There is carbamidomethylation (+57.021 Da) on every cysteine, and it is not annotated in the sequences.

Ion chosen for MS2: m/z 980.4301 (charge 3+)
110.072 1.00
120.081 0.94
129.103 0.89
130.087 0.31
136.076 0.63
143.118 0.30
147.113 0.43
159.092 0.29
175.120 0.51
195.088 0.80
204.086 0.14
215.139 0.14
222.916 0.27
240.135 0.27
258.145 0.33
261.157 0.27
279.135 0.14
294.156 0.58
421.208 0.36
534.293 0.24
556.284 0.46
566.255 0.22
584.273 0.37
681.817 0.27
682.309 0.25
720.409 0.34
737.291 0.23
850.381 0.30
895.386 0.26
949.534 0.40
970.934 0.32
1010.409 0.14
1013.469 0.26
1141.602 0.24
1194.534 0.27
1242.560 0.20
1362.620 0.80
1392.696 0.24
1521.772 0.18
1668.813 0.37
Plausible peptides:
* HCEALKDFCTEWPAALDSDEKCEK: tentative, 60%
* another sequence or form: tentative, 40%
Precursor neutral mass: 2938.268 Da
Peak labels:
| m/z | ion |
|---|---|
| 110.072 | imm. H |
| 120.081 | imm. F |
| 129.103 | y1-H2O |
| 130.087 | y1-NH3 |
| 147.113 | y1 |
| 159.092 | imm. W |
| 240.135 | PAA internal |
| 258.145 | y2-H2O |
| 681.817 | y12^2+ |
| 895.386 | y7 |
| 1010.409 | y8 |
| 1194.534 | y10 |
| 1362.620 | y12 |

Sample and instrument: The sample originates from Homo sapiens. Sample details: material: liver tissue; method: LC-MS/MS, Q Exactive HF. The enzyme used for digestion was trypsin. Fragmentation was carried out by HCD.